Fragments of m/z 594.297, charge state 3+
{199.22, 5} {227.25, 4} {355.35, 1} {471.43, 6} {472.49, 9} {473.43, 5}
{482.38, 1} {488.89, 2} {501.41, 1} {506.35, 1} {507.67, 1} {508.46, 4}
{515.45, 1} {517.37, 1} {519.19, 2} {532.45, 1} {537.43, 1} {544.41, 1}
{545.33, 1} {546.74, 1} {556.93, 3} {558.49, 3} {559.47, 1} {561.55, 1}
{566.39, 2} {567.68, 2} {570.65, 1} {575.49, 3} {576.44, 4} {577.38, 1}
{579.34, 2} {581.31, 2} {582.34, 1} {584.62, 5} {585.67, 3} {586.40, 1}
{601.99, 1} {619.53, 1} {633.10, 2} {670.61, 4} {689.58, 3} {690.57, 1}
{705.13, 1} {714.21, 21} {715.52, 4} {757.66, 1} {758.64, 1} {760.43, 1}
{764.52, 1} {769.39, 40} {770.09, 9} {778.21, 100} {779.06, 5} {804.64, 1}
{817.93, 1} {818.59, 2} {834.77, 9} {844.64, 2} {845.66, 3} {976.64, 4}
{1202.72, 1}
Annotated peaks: {"a2": 199.22, "b2": 227.25, "y13^3+": 519.19, "y14^3+": 556.93, "y11^2+": 670.61, "y12^2+": 714.21, "y13^2+": 778.21, "y6": 818.59, "y14^2+": 834.77, "y8": 976.64}
Best match: LIQSHPESAED[Carbamidomethyl]LQEK
Confidence in the match: 55%
Not ruled out: LIQSHPESAE[Carbamidomethyl]DLQEK (prob. 15%)
These differ only in where the modification sits.
Measured neutral mass: 1779.869 Da

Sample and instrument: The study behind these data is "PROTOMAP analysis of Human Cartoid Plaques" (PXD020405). The biological material was derived from Homo sapiens. Sample conditions: material: carotid atherosclerotic plaque tissue; clinical group: carotid atherosclerosis; method: SDS-PAGE in-gel tryptic digest, label-free LC-MS/MS; fraction: gel band 1. Digestion: trypsin. Method used for fragmentation: CID. MS2 resolution: low (0.5 m/z tolerance).